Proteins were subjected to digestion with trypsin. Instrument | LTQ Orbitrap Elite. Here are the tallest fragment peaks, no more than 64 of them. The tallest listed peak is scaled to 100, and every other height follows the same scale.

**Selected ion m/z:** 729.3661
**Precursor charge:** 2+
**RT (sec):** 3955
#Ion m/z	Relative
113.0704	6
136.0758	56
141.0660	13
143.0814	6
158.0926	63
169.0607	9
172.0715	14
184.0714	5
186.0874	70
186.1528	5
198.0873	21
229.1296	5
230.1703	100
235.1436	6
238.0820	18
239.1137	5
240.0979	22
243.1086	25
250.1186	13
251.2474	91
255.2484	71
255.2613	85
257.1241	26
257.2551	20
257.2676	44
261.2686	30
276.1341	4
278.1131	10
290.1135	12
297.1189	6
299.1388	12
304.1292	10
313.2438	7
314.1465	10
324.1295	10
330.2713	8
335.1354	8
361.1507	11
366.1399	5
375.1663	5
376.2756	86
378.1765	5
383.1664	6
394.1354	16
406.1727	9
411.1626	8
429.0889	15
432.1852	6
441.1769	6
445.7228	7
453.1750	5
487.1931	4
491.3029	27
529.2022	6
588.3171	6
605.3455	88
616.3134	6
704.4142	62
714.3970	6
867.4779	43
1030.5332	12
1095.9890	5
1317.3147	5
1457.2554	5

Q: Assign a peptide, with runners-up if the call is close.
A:
1) NAAGNYYVNDK(+229.16), 99%

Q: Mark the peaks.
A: 376.2756 is y1+ | 491.3029 is y2+ | 605.3455 is y3+ | 704.4142 is y4+ | 867.4779 is y5+ | 1030.5332 is y6+ | 186.0874 is b2+ | 257.1241 is b3+ | 314.1465 is b4+ | 588.3171 is y3-NH3+ | 169.0607 is b2-NH3+ | 239.1137 is b3-H2O+ | 240.0979 is b3-NH3+ | 297.1189 is b4-NH3+ | 411.1626 is b5-NH3+ | 158.0926 is a2+ | 229.1296 is a3+ | 143.0814 is int AA | 172.0715 is int GN | 243.1086 is int AGN | 250.1186 is int NY-CO | 278.1131 is int NY | 335.1354 is int GNY | 406.1727 is int AGNY | 441.1769 is int NYY | 136.0758 is Y immonium | 230.1703 is whole tag

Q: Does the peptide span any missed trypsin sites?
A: None present.

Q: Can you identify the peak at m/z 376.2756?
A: At m/z 376.2756: y1+, corresponding to the last residue (K), charge 1+.